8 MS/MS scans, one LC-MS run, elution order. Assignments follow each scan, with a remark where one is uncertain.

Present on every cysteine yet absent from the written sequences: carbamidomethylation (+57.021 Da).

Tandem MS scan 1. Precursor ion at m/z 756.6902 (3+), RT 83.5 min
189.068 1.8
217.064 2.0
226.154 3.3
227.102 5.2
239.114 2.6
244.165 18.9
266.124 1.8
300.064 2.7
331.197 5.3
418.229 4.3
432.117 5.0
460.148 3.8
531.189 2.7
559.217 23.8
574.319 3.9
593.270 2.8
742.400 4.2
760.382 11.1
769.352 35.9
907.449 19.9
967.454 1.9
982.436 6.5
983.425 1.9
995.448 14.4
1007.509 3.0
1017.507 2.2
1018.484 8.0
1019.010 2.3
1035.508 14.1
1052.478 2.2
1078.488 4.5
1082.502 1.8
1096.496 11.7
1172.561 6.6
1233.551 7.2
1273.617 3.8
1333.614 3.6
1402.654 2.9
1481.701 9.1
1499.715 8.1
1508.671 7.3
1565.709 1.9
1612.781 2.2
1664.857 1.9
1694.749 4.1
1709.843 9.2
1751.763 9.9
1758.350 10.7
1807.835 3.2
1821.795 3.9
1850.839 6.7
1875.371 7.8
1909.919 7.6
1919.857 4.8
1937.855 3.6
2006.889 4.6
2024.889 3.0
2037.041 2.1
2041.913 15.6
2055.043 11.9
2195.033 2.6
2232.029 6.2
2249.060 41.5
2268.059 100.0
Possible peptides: {"M(ox)S(-h2o)ENVPLPETHQFGEGVSSPK": "85%"}
Ion assignments:
244.165 → y(2)+
331.197 → y(3)+
418.229 → y(4)+
574.319 → y(6)+
760.382 → y(8)+
907.449 → y(9)+
1035.508 → y(10)+
1172.561 → y(11)+
1273.617 → y(12)+
1402.654 → y(13)+
1499.715 → y(14)+
1612.781 → y(15)+
1709.843 → y(16)+
217.064 → b(2)+
460.148 → b(4)+
559.217 → b(5)+
769.352 → b(7)+
995.448 → b(9)+
1096.496 → b(10)+
1233.551 → b(11)+
1508.671 → b(13)+
1565.709 → b(14)+
1694.749 → b(15)+
1751.763 → b(16)+
1850.839 → b(17)+
1937.855 → b(18)+
2024.889 → b(19)+
226.154 → y(2)-H2O+
1017.507 → y(10)-H2O+
1018.484 → y(10)-NH3+
1481.701 → y(14)-H2O+
1078.488 → b(10)-H2O+
1919.857 → b(18)-H2O+
2006.889 → b(19)-H2O+
1052.478 → b(20)-H2O++
189.068 → a(2)+
967.454 → a(9)+
2268.059 → parent+
227.102 → internal PE
239.114 → internal TH
266.124 → internal HQ
593.270 → internal PETHQ

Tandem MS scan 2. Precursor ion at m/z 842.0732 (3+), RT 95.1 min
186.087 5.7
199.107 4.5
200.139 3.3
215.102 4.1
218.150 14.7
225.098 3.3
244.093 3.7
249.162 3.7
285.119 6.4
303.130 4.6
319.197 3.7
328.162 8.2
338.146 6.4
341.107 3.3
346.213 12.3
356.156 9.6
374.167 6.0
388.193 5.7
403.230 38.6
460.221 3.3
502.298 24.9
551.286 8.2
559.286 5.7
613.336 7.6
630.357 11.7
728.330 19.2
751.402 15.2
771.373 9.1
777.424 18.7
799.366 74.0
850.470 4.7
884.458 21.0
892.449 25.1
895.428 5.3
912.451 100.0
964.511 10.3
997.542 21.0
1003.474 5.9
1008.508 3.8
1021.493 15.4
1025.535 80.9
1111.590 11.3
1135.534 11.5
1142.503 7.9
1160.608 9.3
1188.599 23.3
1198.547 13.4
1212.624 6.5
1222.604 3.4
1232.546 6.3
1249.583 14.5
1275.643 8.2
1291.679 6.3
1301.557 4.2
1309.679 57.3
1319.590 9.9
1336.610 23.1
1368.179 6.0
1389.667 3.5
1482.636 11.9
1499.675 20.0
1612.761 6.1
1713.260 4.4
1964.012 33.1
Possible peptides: {"(carb)-TSRPENAIIYSNNEDFQVGQAK": "85%"}
Ion assignments:
218.150 → y(2)+
403.230 → y(4)+
502.298 → y(5)+
630.357 → y(6)+
777.424 → y(7)+
892.449 → y(8)+
1021.493 → y(9)+
1135.534 → y(10)+
1249.583 → y(11)+
1336.610 → y(12)+
1499.675 → y(13)+
1612.761 → y(14)+
388.193 → b(3)+
728.330 → b(6)+
799.366 → b(7)+
912.451 → b(8)+
1025.535 → b(9)+
1188.599 → b(10)+
1275.643 → b(11)+
1389.667 → b(12)+
200.139 → y(2)-H2O+
613.336 → y(6)-NH3+
1003.474 → y(9)-H2O+
1232.546 → y(11)-NH3+
1319.590 → y(12)-NH3+
1482.636 → y(13)-NH3+
186.087 → b(3)-NH3++
356.156 → b(6)-NH3++
895.428 → b(8)-NH3+
1008.508 → b(9)-NH3+
771.373 → a(7)+
884.458 → a(8)+
997.542 → a(9)+
1160.608 → a(10)+
244.093 → internal EN

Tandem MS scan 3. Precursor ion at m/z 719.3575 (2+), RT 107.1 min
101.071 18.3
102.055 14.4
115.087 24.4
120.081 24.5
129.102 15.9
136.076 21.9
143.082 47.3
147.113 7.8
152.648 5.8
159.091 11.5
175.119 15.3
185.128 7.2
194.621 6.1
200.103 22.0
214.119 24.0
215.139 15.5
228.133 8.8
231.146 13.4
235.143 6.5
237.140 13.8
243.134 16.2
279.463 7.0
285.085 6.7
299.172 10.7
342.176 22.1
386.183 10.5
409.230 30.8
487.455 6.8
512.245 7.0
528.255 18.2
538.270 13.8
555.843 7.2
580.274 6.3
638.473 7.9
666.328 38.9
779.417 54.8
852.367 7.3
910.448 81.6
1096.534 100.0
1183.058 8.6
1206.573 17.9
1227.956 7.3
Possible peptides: {"(carb)-VAQWMIQEPHR": "90%"}
Ion assignments:
175.119 → y(1)+
409.230 → y(3)+
538.270 → y(4)+
666.328 → y(5)+
779.417 → y(6)+
910.448 → y(7)+
1096.534 → y(8)+
143.082 → b(1)+
214.119 → b(2)+
342.176 → b(3)+
528.255 → b(4)+
1206.573 → y(9)-H2O+
115.087 → a(1)+
200.103 → internal AQ
386.183 → internal AQW
101.071 → imm Q
102.055 → imm E
159.091 → imm W

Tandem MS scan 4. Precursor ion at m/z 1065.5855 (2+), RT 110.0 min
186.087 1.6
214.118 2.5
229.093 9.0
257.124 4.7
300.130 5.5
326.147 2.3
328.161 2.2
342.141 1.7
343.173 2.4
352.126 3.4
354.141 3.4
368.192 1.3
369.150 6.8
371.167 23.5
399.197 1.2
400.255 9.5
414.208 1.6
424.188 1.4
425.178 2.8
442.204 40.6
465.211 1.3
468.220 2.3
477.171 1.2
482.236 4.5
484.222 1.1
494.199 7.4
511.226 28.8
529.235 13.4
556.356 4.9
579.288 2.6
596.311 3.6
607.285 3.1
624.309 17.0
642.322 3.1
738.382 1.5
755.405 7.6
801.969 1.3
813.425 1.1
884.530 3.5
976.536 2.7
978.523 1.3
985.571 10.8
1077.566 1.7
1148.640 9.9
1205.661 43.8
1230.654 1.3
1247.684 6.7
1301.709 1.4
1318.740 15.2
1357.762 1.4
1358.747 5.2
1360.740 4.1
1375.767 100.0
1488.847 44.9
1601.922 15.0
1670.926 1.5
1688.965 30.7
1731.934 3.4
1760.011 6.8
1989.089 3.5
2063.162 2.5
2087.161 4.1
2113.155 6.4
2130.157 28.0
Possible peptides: {"(carb)-VNNASLIGLGYTQSLRPGVK": "85%"}
Ion assignments:
400.255 → y(4)+
556.356 → y(5)+
884.530 → y(8)+
985.571 → y(9)+
1148.640 → y(10)+
1205.661 → y(11)+
1318.740 → y(12)+
1375.767 → y(13)+
1488.847 → y(14)+
1601.922 → y(15)+
1688.965 → y(16)+
1760.011 → y(17)+
257.124 → b(2)+
371.167 → b(3)+
442.204 → b(4)+
529.235 → b(5)+
642.322 → b(6)+
755.405 → b(7)+
1301.709 → y(12)-NH3+
1357.762 → y(13)-H2O+
1358.747 → y(13)-NH3+
354.141 → b(3)-NH3+
425.178 → b(4)-NH3+
511.226 → b(5)-H2O+
624.309 → b(6)-H2O+
738.382 → b(7)-NH3+
343.173 → a(3)+
414.208 → a(4)+
2130.157 → parent+
186.087 → internal NA
229.093 → internal NN
300.130 → internal NNA

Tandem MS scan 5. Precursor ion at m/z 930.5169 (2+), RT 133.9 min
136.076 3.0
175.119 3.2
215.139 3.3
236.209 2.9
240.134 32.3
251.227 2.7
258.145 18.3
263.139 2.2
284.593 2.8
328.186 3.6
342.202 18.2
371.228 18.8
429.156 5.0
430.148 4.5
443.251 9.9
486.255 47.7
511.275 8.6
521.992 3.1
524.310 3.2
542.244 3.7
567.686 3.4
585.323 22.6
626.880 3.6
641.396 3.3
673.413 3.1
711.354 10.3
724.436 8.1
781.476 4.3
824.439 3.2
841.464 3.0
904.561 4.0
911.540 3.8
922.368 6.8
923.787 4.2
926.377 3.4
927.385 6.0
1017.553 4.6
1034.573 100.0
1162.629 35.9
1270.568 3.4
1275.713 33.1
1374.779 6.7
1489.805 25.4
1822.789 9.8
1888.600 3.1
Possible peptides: {"(carb)-TLIDVLQPLIAEHQAR": "90%"}
Ion assignments:
175.119 → y(1)+
511.275 → y(4)+
711.354 → y(6)+
824.439 → y(7)+
1034.573 → y(9)+
1162.629 → y(10)+
1275.713 → y(11)+
1374.779 → y(12)+
1489.805 → y(13)+
258.145 → b(2)+
371.228 → b(3)+
486.255 → b(4)+
585.323 → b(5)+
1017.553 → y(9)-NH3+
240.134 → b(2)-H2O+
328.186 → internal IDV
342.202 → internal LID
524.310 → internal PLIAE

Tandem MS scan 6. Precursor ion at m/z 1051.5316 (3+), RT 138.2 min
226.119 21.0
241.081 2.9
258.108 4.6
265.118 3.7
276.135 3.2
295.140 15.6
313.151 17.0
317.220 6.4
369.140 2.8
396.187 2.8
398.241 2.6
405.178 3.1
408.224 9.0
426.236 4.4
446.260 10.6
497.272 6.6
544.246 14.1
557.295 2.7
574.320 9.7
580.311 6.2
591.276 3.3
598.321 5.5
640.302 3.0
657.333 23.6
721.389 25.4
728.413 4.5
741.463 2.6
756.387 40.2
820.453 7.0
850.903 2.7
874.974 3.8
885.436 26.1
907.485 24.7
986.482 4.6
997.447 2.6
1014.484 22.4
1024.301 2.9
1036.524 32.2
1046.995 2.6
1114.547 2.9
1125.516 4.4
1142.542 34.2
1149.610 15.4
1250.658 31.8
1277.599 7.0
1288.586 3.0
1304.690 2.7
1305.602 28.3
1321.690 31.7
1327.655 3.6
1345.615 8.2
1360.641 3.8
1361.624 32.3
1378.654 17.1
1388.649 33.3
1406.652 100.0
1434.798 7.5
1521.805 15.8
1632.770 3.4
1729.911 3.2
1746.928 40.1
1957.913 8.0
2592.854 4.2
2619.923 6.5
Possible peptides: {"(carb)-RTNEIVEEQYTPQSLATLESVFQELGK": "85%"}
Ion assignments:
317.220 → y(3)+
446.260 → y(4)+
574.320 → y(5)+
721.389 → y(6)+
820.453 → y(7)+
907.485 → y(8)+
1036.524 → y(9)+
1149.610 → y(10)+
1250.658 → y(11)+
1321.690 → y(12)+
1434.798 → y(13)+
1521.805 → y(14)+
1746.928 → y(16)+
544.246 → b(4)+
657.333 → b(5)+
756.387 → b(6)+
885.436 → b(7)+
1014.484 → b(8)+
1142.542 → b(9)+
1305.602 → b(10)+
1406.652 → b(11)+
557.295 → y(5)-NH3+
1304.690 → y(12)-NH3+
1729.911 → y(16)-NH3+
640.302 → b(5)-NH3+
997.447 → b(8)-NH3+
1125.516 → b(9)-NH3+
1288.586 → b(10)-NH3+
1388.649 → b(11)-H2O+
850.903 → b(14)-H2O++
1114.547 → b(19)-H2O++
986.482 → a(8)+
1378.654 → a(11)+
226.119 → internal PQ
258.108 → internal EQ
265.118 → internal YT
276.135 → internal FQ
295.140 → internal PQS-H2O
313.151 → internal PQS
405.178 → internal FQE
426.236 → internal PQSL
497.272 → internal PQSLA
598.321 → internal PQSLAT

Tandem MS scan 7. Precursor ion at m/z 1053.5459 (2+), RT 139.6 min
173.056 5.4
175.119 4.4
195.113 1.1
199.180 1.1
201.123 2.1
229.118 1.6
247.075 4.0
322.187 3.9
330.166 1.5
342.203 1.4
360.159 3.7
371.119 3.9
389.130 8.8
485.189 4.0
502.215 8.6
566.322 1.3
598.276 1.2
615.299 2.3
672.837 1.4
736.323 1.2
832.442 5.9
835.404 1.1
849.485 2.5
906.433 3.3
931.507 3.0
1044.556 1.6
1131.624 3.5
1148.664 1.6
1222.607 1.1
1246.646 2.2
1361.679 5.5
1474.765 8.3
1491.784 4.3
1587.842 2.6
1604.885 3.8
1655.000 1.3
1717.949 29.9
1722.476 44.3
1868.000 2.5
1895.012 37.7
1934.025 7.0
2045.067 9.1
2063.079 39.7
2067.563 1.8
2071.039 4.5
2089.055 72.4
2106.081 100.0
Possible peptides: {"(carb)-ETDLLLDDSLVSLFGNRR": "40%"}
Ion assignments:
175.119 → y(1)+
849.485 → y(7)+
1148.664 → y(10)+
1491.784 → y(13)+
1604.885 → y(14)+
1717.949 → y(15)+
1934.025 → y(17)+
173.056 → b(1)+
389.130 → b(3)+
502.215 → b(4)+
615.299 → b(5)+
832.442 → y(7)-NH3+
931.507 → y(8)-NH3+
1131.624 → y(10)-NH3+
566.322 → y(10)-NH3++
1246.646 → y(11)-NH3+
1361.679 → y(12)-NH3+
1474.765 → y(13)-NH3+
1587.842 → y(14)-NH3+
371.119 → b(3)-H2O+
1044.556 → parent-H2O++
2106.081 → parent+
330.166 → internal TDL
342.203 → internal DLL

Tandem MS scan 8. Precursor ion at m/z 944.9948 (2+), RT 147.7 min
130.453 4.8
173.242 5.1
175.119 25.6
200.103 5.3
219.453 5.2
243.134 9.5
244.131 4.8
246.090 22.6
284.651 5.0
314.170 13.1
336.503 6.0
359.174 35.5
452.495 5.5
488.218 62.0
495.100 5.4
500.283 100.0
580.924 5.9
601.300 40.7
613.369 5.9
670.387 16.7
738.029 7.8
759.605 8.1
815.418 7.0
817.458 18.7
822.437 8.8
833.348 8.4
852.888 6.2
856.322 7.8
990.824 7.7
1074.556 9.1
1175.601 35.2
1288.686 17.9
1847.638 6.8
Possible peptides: {"(carb)-MALELLTQEFGIPVER": "90%"}
Ion assignments:
175.119 → y(1)+
500.283 → y(4)+
613.369 → y(5)+
670.387 → y(6)+
817.458 → y(7)+
1074.556 → y(9)+
1175.601 → y(10)+
1288.686 → y(11)+
246.090 → b(2)+
359.174 → b(3)+
488.218 → b(4)+
601.300 → b(5)+
243.134 → internal LE
314.170 → internal ALE

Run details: Sampled organism(s): Rattus norvegicus. The study tests whether the 2-phenyloxazole compound PHOX15, which inhibits tau aggregation and the tau kinases GSK3β and Cdk5, changes protein levels and phosphorylation in neuronal cells. Neuronally differentiated rat PC12 cells were treated with PHOX15 or DMSO carrier and analysed by label-free proteomics and TiO2-enriched phosphoproteomics. Enzyme used for proteolysis: trypsin. Source instrument: Q Exactive.